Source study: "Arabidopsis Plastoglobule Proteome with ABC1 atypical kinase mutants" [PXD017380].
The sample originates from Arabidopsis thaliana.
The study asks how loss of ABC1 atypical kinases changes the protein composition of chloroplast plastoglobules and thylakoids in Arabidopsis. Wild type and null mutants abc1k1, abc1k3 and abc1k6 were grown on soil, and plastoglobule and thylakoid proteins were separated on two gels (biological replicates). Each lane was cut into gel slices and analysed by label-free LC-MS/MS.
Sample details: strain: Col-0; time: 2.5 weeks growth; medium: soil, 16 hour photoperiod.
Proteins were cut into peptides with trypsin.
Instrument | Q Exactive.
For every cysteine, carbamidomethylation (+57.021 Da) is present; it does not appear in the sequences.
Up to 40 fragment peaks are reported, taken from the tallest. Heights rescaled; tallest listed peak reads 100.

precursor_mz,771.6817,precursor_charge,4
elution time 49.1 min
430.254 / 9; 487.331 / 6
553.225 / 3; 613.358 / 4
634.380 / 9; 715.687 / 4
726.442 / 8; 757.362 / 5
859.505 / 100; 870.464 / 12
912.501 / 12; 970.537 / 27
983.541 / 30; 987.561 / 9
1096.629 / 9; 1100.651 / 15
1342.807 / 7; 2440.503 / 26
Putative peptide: ILLESGLGEALVSSGLSDELLQPQFGIGLK
Conf.: 90%
Close rivals: -
Formula: C139H231N33O45; Calculated mass: 3082.6802 Da; Precursor error: +5.7 ppm; Bonds covered: 9 of 29; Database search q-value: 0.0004; Neutral mass: 3082.698 Da
Identified fragments: 430.254: y(8)++, 487.331: y(5), 613.358: b(6), 726.442: b(7), 859.505: y(8), 912.501: b(9), 970.537: y(9)-NH3, 983.541: b(10), 987.561: y(9), 1096.629: b(11), 1100.651: y(10)